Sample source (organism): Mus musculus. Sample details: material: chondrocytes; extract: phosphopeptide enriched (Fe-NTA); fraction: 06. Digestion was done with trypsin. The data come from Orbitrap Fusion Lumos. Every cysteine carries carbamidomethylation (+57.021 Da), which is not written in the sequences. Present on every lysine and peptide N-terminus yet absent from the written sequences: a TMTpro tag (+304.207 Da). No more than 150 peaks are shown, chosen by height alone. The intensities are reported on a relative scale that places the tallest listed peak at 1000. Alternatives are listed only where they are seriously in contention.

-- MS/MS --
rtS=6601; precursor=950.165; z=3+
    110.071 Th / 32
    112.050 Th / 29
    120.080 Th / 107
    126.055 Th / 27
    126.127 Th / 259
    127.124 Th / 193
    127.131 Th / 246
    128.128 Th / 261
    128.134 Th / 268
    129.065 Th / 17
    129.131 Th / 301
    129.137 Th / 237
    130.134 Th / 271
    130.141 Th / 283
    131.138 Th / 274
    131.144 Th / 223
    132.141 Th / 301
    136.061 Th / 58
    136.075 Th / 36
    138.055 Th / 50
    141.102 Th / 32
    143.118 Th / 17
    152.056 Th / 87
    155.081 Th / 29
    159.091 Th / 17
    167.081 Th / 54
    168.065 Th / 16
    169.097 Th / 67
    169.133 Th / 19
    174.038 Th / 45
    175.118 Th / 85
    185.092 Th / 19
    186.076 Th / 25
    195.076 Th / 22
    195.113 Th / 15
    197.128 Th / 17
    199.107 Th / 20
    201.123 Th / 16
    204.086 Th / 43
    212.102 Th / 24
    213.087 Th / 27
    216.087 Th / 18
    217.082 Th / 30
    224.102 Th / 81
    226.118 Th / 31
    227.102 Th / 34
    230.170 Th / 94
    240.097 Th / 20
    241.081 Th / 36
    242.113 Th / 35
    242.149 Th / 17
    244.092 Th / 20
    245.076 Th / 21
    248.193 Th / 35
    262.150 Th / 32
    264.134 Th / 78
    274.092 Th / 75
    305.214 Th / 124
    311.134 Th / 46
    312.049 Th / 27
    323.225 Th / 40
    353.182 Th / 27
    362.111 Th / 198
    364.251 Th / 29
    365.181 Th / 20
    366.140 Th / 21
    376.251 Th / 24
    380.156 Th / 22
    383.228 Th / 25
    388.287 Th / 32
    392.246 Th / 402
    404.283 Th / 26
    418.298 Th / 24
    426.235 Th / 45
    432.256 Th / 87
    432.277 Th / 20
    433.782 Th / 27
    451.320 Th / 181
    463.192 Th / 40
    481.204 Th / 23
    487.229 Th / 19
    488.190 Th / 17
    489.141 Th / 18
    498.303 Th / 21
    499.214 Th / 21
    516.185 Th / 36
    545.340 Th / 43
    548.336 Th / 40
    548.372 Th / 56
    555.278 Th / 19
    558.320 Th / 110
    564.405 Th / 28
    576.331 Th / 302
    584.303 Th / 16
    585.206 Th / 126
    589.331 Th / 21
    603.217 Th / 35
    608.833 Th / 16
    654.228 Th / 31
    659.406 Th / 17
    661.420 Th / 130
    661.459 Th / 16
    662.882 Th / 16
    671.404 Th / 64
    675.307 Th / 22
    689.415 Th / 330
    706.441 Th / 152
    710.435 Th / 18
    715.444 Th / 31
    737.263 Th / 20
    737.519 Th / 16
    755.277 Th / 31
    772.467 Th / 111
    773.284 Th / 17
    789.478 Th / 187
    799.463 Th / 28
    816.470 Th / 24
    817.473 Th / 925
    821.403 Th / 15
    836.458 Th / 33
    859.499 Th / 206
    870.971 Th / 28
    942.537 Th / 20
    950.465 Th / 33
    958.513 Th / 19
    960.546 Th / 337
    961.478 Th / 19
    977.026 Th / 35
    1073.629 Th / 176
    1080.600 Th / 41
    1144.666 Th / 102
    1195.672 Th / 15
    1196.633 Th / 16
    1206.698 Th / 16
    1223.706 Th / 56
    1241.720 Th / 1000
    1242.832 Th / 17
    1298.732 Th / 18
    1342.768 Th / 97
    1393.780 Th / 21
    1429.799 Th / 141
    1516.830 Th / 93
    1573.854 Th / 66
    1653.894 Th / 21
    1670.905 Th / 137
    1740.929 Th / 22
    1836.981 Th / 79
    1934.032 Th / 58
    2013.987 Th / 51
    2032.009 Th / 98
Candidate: SPSLQPPS(ph)PGSSTPALTSGGILGLSR
Match confidence: confident
Close rivals: none found
Modified residues: phosphorylation on S8
Calculated mass: 2847.4704 Da
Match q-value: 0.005
From protein: Rho guanine nucleotide exchange factor 40 (Arhgef40, Q3UPH7)
Residues: 1478-1503
Organism: Mus musculus
Precursor neutral mass: 2847.473 Da
Termini: one end was not made by the enzyme
Order not fixed by the main ion series: P2-S3, P6-S8, G20-I21, G23-L24
Annotated peaks: {"126.13": "reporter", "127.12": "reporter", "127.13": "reporter", "128.13": "reporter", "128.13": "reporter", "129.13": "reporter", "129.14": "reporter", "130.13": "reporter", "130.14": "reporter", "131.14": "reporter", "131.14": "reporter", "132.14": "reporter", "141.10": "int. PA-CO", "155.08": "int. PG", "167.08": "int. PS-H2O", "169.10": "int. PA", "175.12": "y1", "185.09": "int. PS", "195.11": "int. PP", "199.11": "int. TP", "201.12": "int. SL", "224.10": "int. PGS-H2O", "226.12": "int. QP", "242.11": "int. PGS", "242.15": "int. LQ", "262.15": "y2", "305.21": "tag ion", "362.11": "int. PPS(ph)", "364.25": "a1", "383.23": "int. TPAL", "392.25": "b1", "426.24": "int. PSLQ", "432.26": "y4", "516.19": "int. PPS(ph)PG", "545.34": "y5", "548.34": "a3", "558.32": "b3-H2O", "576.33": "b3", "603.22": "int. PPS(ph)PGS", "661.42": "a4", "662.88": "y14-H2O++", "671.40": "b4-H2O", "689.42": "b4", "715.44": "y7", "772.47": "y8", "789.48": "a5", "799.46": "b5-H2O", "817.47": "b5", "859.50": "y9", "942.54": "y10-H2O", "960.55": "y10", "1073.63": "y11", "1080.60": "b8-H3PO4", "1144.67": "y12", "1223.71": "y13-H2O", "1241.72": "y13", "1342.77": "y14", "1429.80": "y15", "1516.83": "y16", "1573.85": "y17", "1670.91": "y18", "1836.98": "y20-H3PO4", "1934.03": "y21-H3PO4", "2013.99": "y21-H2O", "2032.01": "y21"}